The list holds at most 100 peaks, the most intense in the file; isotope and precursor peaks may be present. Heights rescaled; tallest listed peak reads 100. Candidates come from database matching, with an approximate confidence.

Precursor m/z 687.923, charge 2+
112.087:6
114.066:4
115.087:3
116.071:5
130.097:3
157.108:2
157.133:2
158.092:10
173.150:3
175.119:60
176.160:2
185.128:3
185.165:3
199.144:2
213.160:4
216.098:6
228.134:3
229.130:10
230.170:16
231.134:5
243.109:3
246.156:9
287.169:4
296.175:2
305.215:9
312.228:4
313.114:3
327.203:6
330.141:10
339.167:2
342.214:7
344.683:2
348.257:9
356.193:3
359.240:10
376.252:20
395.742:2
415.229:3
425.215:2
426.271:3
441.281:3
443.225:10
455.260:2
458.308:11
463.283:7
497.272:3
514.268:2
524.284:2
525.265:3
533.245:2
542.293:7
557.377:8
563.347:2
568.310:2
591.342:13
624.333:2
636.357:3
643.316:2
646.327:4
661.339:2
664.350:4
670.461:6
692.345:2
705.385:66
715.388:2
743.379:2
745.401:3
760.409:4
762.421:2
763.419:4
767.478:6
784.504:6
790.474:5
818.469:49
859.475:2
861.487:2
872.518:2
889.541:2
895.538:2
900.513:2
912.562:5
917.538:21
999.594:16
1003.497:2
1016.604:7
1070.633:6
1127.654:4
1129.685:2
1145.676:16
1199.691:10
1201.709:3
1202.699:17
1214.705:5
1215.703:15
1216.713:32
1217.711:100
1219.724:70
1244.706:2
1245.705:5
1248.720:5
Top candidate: [TMTpro]-ASQNLVVLAR
Confidence: 99%
Other possibilities: none found
PTMs: a TMTpro tag on the N-terminus
Chemical formula: C54[13C]7H108N16[15N]2O17
Calculated monoisotopic mass: 1373.8315 Da
Backbone bonds with an ion: 9 of 9
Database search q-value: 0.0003
Organism: Homo sapiens
Precursor neutral mass: 1373.831 Da
Order not fixed by the main ion series: none
Annotated peaks:
- immonium R-NH3, 112.087
- y1-H2O, 157.108
- int LA-CO, 157.133
- y1-NH3, 158.092
- y1, 175.119
- int LA, 185.128
- int LV-CO, 185.165
- int VV, 199.144
- int LV, 213.160
- int SQ, 216.098
- int NL, 228.134
- y2-NH3, 229.130
- int QN, 243.109
- y2, 246.156
- cleaved tag, 305.215
- int LVV, 312.228
- int NLV, 327.203
- int SQN, 330.141
- y3-NH3, 342.214
- a1, 348.257
- int QNL, 356.193
- y3, 359.240
- b1, 376.252
- int NLVV, 426.271
- y4-NH3, 441.281
- int SQNL, 443.225
- int QNLV, 455.260
- y4, 458.308
- b2, 463.283
- y5, 557.377
- a3, 563.347
- b3, 591.342
- y6, 670.461
- b4, 705.385
- y7-NH3, 767.478
- y7, 784.504
- a5, 790.474
- b5, 818.469
- a6, 889.541
- y8-NH3, 895.538
- b6-NH3, 900.513
- y8, 912.562
- b6, 917.538
- y9, 999.594
- b7, 1016.604
- b8, 1129.685

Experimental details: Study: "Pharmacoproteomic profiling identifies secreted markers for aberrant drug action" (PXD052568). The sample was sourced from Homo sapiens. The study profiled the effects of 46 drugs and 8 tool compounds with different levels of liver-injury concern on the secretome of HepaRG hepatocyte-like cells, using TMT-based proteomics. Intracellular thermal proteome profiling was used to link dysregulated mechanisms to extracellular markers. Experimental condition: strain: HepaRG. Peptides were produced with trypsin as the protease.